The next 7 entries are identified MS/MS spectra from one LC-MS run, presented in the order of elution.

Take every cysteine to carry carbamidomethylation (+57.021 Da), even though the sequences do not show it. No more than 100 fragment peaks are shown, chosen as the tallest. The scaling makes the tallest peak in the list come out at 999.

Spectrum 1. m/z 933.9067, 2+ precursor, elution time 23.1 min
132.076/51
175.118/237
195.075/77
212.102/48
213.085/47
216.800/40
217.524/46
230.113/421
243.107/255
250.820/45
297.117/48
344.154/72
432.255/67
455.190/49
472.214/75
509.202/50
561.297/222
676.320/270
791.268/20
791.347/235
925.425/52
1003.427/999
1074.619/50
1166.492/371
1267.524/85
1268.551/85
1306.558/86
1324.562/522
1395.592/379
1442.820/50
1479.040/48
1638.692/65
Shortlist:
#1 TQNQAGTYPDDDESVAR, 99%
Molecular formula: C75H115N23O33; Backbone bonds with an ion: 12 of 16; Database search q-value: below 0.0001; Organism: Phaeodactylum tricornutum; Measured neutral mass: 1865.799 Da
Peak identities: y1 at 175.118 | b2-H2O at 212.102 | b2-NH3 at 213.085 | b2 at 230.113 | QN internal at 243.107 | b3 at 344.154 | y4 at 432.255 | b4-NH3 at 455.190 | b4 at 472.214 | y5 at 561.297 | y6 at 676.320 | y7 at 791.347 | y9 at 1003.427 | y10 at 1166.492 | y11 at 1267.524 | y12-H2O at 1306.558 | y12 at 1324.562 | y13 at 1395.592

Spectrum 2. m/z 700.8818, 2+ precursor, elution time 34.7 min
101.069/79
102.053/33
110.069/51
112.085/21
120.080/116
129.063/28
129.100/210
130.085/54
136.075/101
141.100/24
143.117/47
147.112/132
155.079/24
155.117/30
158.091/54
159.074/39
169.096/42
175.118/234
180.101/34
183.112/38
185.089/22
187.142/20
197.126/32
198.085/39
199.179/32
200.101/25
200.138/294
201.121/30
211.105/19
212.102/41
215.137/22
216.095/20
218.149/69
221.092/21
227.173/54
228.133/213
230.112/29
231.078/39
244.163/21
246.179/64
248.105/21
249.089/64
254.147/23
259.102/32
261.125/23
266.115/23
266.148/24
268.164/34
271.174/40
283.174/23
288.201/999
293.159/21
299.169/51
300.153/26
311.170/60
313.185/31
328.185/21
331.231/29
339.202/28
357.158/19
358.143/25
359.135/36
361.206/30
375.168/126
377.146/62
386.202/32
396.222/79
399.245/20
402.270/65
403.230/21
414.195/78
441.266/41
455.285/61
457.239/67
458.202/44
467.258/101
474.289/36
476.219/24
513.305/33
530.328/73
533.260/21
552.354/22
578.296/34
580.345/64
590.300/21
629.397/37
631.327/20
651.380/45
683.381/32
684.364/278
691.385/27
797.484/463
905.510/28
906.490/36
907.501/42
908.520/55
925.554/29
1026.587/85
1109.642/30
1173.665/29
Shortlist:
#1 NLM[Oxidation]TQPAVQALAK, 99%
Molecular formula: C60H105N17O19S; Backbone bonds with an ion: 10 of 12; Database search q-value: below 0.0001; Organism: Phaeodactylum tricornutum; Measured neutral mass: 1399.749 Da
Peak identities: immonium Q at 101.069 | y1-H2O at 129.100 | y1-NH3 at 130.085 | y1 at 147.112 | a2 at 200.138 | y2-NH3 at 201.121 | b2-NH3 at 211.105 | y2 at 218.149 | b2 at 228.133 | PAV internal at 268.164 | AVQ internal at 299.169 | b3-CH4SO at 311.170 | QAL internal at 313.185 | y3 at 331.231 | b3-H2O at 357.158 | b3-NH3 at 358.143 | M[Oxidation]TQ-H2O internal at 359.135 | b3 at 375.168 | M[Oxidation]TQ internal at 377.146 | QPAV internal at 396.222 | y8²⁺ at 399.245 | y4 at 402.270 | b4-H2O at 458.202 | PAVQA internal at 467.258 | b4 at 476.219 | y5-NH3 at 513.305 | y5 at 530.328 | PAVQAL internal at 580.345 | y6 at 629.397 | y8 at 797.484 | y9-NH3 at 908.520 | y10 at 1026.587

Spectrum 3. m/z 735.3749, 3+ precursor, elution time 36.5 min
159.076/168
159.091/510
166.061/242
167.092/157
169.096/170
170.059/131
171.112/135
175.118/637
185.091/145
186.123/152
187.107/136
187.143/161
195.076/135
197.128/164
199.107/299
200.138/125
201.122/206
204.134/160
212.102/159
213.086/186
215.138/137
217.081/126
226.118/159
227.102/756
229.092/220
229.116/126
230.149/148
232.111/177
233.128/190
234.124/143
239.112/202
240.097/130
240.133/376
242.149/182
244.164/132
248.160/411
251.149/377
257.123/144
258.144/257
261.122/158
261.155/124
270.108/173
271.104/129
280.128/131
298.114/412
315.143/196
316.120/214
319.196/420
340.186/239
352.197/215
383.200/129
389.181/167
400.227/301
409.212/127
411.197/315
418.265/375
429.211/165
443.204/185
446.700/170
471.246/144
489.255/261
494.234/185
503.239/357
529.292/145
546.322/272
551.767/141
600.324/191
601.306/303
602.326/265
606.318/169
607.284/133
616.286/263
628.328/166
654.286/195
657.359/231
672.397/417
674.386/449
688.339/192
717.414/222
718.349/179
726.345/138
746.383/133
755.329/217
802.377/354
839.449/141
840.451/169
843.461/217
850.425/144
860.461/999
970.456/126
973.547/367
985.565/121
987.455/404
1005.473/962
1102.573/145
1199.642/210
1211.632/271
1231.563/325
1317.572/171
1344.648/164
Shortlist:
#1 IHTHIGSGSDPEIWQQVATK, 99%
Molecular formula: C97H150N28O31; Backbone bonds with an ion: 13 of 19; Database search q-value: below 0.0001; Organism: Phaeodactylum tricornutum; Measured neutral mass: 2203.103 Da
Peak identities: immonium W at 159.091 | y4-NH3²⁺ at 201.122 | y2-H2O at 230.149 | IGS-H2O internal at 240.133 | y2 at 248.160 | b2 at 251.149 | IGS internal at 258.144 | y3 at 319.196 | PEI internal at 340.186 | b3 at 352.197 | y4 at 418.265 | EIW internal at 429.211 | WQQ internal at 443.204 | b4-H2O at 471.246 | b4 at 489.255 | b10-H2O²⁺ at 494.234 | b10²⁺ at 503.239 | y5-NH3 at 529.292 | y5 at 546.322 | b11²⁺ at 551.767 | y10²⁺ at 600.324 | b12-H2O²⁺ at 607.284 | b12²⁺ at 616.286 | y6-NH3 at 657.359 | y6 at 674.386 | b7 at 746.383 | y7 at 860.461 | b18-NH3²⁺ at 970.456 | y8 at 973.547 | b10-H2O at 987.455 | b10 at 1005.473 | y9 at 1102.573 | y10 at 1199.642 | b12 at 1231.563 | b13 at 1344.648

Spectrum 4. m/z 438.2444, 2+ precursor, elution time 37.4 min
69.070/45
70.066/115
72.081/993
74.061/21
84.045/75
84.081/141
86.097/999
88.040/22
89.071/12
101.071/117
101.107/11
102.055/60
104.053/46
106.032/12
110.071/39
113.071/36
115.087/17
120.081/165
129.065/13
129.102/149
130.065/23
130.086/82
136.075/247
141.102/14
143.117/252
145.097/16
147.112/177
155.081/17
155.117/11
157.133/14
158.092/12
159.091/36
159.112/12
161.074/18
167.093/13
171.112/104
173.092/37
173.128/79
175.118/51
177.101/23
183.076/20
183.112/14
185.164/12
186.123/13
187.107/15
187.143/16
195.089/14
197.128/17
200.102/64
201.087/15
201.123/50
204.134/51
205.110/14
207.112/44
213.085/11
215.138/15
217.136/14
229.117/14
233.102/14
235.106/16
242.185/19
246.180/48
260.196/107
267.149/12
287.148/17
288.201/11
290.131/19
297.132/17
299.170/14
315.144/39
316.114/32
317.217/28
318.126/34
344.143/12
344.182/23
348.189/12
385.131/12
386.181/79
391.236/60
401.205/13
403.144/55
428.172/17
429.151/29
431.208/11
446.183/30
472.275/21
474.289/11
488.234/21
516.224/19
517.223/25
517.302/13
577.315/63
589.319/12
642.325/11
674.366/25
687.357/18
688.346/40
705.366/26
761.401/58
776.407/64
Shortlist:
#1 VAQWMLK, 99%
Molecular formula: C41H66N10O9S; Backbone bonds with an ion: 6 of 6; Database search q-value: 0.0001; Organism: Phaeodactylum tricornutum; Measured neutral mass: 874.474 Da
Peak identities: immonium V at 72.081 | immonium Q-NH3 at 84.045 | immonium K-NH3 at 84.081 | immonium L/I at 86.097 | immonium Q at 101.071 | immonium K at 101.107 | immonium M at 104.053 | y1-H2O at 129.102 | y1-NH3 at 130.086 | a2 at 143.117 | y1 at 147.112 | immonium W at 159.091 | b2 at 171.112 | AQ internal at 200.102 | y2-H2O at 242.185 | y2 at 260.196 | QW-CO internal at 287.148 | WM-CO internal at 290.131 | b3 at 299.170 | QW internal at 315.144 | WM internal at 318.126 | AQW internal at 386.181 | y3 at 391.236 | WML internal at 431.208 | QWM internal at 446.183 | AQWM internal at 517.223 | y4 at 577.315 | y5-NH3 at 688.346 | y5 at 705.366 | y6 at 776.407

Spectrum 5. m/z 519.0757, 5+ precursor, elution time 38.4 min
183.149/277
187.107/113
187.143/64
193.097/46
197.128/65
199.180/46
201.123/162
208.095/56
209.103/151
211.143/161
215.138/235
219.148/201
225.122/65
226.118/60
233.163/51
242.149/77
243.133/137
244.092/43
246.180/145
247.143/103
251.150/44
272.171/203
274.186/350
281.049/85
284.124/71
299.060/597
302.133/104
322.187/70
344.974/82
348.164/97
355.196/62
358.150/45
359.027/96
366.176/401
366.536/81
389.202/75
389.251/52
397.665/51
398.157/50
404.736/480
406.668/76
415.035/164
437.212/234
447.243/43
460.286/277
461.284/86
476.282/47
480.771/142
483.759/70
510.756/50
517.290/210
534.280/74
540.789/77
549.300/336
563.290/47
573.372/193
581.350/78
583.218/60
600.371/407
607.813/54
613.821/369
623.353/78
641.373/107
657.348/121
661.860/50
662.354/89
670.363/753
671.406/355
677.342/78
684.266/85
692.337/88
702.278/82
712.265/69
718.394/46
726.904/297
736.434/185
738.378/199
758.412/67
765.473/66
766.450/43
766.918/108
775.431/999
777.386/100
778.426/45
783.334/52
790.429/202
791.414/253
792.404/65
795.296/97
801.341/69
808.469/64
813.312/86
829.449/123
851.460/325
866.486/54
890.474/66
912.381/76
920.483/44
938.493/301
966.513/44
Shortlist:
#1 LQGYHNETVPILEHYRPNGVVR, 90%
Molecular formula: C116H179N35O33; Backbone bonds with an ion: 9 of 21; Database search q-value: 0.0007; Organism: Phaeodactylum tricornutum; Measured neutral mass: 2590.342 Da
Peak identities: b2-NH3 at 225.122 | b2 at 242.149 | y2 at 274.186 | b6-H2O²⁺ at 348.164 | GYH internal at 358.150 | y9³⁺ at 366.536 | y11³⁺ at 447.243 | y8²⁺ at 480.771 | y13³⁺ at 517.290 | y9-NH3²⁺ at 540.789 | y9²⁺ at 549.300 | y10²⁺ at 613.821 | y6 at 641.373 | y11²⁺ at 670.363 | y12-NH3²⁺ at 718.394 | y12²⁺ at 726.904 | y13-NH3²⁺ at 766.918 | y13²⁺ at 775.431 | y15-H2O²⁺ at 866.486

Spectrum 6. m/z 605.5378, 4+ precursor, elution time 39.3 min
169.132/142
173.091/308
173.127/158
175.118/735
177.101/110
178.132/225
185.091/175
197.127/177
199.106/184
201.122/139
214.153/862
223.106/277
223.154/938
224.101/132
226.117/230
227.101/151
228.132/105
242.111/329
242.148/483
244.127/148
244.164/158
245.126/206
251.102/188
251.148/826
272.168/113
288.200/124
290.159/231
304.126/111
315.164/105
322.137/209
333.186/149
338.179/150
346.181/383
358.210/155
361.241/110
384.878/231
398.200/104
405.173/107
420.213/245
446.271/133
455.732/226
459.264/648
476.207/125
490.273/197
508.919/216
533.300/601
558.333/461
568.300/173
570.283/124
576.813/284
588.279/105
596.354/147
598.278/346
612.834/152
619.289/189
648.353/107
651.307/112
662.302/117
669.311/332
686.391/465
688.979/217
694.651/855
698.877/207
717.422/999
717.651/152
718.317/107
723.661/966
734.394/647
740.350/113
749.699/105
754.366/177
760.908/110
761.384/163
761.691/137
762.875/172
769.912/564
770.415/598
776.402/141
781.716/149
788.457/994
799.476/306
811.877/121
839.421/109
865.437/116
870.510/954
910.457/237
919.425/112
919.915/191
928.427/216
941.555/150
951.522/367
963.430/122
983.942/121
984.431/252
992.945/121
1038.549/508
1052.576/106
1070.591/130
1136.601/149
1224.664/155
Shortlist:
#1 HLSPESEDEQDFRRELFER, 99%
Molecular formula: C103H155N31O37; Backbone bonds with an ion: 9 of 18; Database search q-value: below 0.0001; Organism: Phaeodactylum tricornutum; Measured neutral mass: 2418.122 Da
Peak identities: y1 at 175.118 | a2 at 223.154 | y3²⁺ at 226.117 | b2 at 251.148 | b3 at 338.179 | y8³⁺ at 384.878 | y11³⁺ at 508.919 | y8-NH3²⁺ at 568.300 | y8²⁺ at 576.813 | y14³⁺ at 619.289 | b6 at 651.307 | y15³⁺ at 662.302 | y16³⁺ at 694.651 | y17³⁺ at 723.661 | y11-NH3²⁺ at 754.366 | y11²⁺ at 762.875 | y12-NH3²⁺ at 811.877 | y14-H2O²⁺ at 919.425 | y14-NH3²⁺ at 919.915 | y14²⁺ at 928.427 | y15-H2O²⁺ at 983.942 | y15-NH3²⁺ at 984.431 | y15²⁺ at 992.945

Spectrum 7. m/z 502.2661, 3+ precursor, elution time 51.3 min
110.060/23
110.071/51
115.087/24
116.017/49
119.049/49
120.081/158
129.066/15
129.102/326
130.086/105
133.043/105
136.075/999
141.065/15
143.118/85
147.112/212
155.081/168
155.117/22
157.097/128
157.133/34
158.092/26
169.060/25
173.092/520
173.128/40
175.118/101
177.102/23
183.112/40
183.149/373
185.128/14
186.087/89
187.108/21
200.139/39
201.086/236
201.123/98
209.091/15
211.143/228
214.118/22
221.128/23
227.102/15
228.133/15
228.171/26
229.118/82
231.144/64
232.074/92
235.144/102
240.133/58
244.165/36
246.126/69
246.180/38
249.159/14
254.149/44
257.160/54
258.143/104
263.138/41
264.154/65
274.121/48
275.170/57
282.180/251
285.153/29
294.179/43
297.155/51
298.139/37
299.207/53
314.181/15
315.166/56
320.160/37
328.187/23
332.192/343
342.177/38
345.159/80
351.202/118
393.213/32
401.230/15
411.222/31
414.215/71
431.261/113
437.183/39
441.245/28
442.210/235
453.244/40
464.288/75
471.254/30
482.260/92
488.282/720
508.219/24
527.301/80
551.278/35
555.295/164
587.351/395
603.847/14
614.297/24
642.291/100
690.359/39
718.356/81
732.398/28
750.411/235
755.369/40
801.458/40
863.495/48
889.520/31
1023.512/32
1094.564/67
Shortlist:
#1 AEPLACIYVGVGQK, 99%
Molecular formula: C67H109N17O20S; Backbone bonds with an ion: 12 of 13; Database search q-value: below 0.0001; Measured neutral mass: 1503.776 Da
Peak identities: y1-H2O at 129.102 | y1-NH3 at 130.086 | immonium C(cam) at 133.043 | immonium Y at 136.075 | y1 at 147.112 | VG internal at 157.097 | LA-CO internal at 157.133 | GQ-CO internal at 158.092 | a2 at 173.092 | PL-CO internal at 183.149 | LA internal at 185.128 | GQ internal at 186.087 | b2 at 201.086 | EP-H2O internal at 209.091 | PL internal at 211.143 | GVG internal at 214.118 | EP internal at 227.102 | AC internal at 232.074 | YV-CO internal at 235.144 | CI-CO internal at 246.126 | y2-H2O at 257.160 | y2-NH3 at 258.143 | YV internal at 263.138 | CI internal at 274.121 | y2 at 275.170 | PLA internal at 282.180 | VGQ internal at 285.153 | y6²⁺ at 294.179 | b3 at 298.139 | y3-H2O at 314.181 | y3-NH3 at 315.166 | YVG internal at 320.160 | y3 at 332.192 | GVGQ internal at 342.177 | LAC internal at 345.159 | b4-H2O at 393.213 | b4 at 411.222 | y4 at 431.261 | CIY internal at 437.183 | PLAC internal at 442.210 | y5-NH3 at 471.254 | b5 at 482.260 | y5 at 488.282 | ACIY internal at 508.219 | PLACI internal at 555.295 | y6 at 587.351 | a6 at 614.297 | b6 at 642.291 | PLACIY internal at 718.356 | y7 at 750.411 | b7 at 755.369 | y8 at 863.495 | y10 at 1094.564

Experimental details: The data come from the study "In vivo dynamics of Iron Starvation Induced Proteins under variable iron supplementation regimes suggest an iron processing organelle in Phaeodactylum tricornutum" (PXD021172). This sample is of Phaeodactylum tricornutum origin. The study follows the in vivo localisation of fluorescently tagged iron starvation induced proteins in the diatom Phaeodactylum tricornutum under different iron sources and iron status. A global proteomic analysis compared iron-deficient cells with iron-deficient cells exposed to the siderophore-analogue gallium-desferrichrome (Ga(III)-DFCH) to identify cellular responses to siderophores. Recorded for this sample: material: cells. Digestion protease: trypsin. Mass spectrometer: Q Exactive Plus.